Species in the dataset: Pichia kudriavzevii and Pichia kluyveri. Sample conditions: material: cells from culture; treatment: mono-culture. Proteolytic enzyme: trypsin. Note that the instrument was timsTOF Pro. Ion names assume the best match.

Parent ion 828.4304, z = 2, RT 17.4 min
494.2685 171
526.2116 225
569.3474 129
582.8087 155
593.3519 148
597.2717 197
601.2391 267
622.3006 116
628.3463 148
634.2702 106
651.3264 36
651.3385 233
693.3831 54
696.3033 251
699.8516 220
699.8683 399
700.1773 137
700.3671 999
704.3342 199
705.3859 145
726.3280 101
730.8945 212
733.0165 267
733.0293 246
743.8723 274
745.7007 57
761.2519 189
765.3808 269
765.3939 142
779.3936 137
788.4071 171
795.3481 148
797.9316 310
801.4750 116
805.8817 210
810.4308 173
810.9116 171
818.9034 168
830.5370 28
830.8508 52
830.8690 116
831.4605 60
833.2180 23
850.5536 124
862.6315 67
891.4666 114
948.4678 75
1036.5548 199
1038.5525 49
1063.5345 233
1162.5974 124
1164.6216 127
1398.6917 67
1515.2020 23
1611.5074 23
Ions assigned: 494.27 = y4 | 593.35 = y5 +V | 765.39 = y7 +GD | 1036.55 = y10 +GTI | 1164.62 = y11 +Q | 582.81 = y11^2 | 651.34 = y12^2 +H | 1398.69 = y13 +P | 699.85 = y13^2 | 891.47 = b9 | 1063.53 = b11 +GD | 1162.60 = b12 +V
Hits: {"GISPHQGTIGDVTFAR": 0.90}
Mods: none | Calculated mass: 1654.8427 Da | Explained intensity: 21% | Cleavages seen: 7 of 15